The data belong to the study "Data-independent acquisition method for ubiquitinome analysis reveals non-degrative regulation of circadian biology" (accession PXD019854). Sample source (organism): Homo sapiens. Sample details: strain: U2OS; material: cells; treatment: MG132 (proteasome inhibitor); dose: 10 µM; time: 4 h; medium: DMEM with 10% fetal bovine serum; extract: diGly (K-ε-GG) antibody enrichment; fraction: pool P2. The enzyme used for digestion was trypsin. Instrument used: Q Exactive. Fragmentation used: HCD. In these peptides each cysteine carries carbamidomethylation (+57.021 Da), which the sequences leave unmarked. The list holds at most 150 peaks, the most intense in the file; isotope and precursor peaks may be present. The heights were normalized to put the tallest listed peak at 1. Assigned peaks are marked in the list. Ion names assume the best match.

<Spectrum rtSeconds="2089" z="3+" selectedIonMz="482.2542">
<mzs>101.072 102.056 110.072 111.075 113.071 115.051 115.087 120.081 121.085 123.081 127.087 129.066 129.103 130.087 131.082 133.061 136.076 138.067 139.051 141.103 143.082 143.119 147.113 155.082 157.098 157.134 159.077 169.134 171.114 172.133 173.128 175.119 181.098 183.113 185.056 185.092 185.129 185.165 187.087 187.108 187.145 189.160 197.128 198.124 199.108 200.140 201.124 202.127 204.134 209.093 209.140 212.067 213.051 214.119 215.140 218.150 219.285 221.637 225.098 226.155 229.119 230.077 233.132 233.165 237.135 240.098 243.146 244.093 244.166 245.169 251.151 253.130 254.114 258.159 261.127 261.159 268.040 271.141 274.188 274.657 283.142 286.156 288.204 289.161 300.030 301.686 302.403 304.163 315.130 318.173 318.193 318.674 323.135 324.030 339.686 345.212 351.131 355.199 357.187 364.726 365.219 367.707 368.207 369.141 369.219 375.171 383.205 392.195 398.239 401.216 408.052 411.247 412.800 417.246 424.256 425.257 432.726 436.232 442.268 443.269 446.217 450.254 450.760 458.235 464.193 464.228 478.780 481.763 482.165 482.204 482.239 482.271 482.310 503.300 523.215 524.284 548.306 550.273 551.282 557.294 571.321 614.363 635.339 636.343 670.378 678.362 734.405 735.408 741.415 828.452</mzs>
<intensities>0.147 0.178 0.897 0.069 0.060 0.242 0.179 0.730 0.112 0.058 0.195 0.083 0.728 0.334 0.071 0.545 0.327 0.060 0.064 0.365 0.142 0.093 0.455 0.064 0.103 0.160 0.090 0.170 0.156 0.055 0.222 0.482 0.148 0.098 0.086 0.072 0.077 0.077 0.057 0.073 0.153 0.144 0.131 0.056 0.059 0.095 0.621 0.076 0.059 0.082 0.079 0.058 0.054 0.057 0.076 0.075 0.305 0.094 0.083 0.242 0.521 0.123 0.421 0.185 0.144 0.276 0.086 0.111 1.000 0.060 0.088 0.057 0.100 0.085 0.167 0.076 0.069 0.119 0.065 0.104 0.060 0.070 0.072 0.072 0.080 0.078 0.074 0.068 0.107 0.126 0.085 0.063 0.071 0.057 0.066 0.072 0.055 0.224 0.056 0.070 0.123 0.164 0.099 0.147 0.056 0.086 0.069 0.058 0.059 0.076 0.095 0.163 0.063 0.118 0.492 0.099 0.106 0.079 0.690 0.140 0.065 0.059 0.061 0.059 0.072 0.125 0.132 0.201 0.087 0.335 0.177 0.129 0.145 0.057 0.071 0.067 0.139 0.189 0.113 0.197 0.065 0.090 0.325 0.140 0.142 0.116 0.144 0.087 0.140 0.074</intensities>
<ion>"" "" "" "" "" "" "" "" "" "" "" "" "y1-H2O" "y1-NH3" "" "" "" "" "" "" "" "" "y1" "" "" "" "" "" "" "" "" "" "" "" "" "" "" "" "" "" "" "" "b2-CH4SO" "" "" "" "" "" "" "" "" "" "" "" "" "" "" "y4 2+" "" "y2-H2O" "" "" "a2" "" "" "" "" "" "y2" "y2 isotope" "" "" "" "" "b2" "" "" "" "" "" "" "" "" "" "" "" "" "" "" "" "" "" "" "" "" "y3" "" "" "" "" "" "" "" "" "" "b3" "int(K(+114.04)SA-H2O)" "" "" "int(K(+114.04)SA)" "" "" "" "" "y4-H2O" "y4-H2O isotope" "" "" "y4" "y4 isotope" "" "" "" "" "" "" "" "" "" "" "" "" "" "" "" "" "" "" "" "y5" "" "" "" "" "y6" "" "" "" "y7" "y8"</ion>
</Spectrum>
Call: M(+15.99)LNK(+114.04)SALDPTPK
Est. probability: 99%
Elemental formula: C61H105N17O21S | Monoisotopic mass: 1443.7392 Da | Precursor error: +1.1 ppm | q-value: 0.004 | Organism: Homo sapiens | Neutral mass: 1443.741 Da | Peptide ends: one end was not made by the enzyme | Stretches of unproven order: M1-L2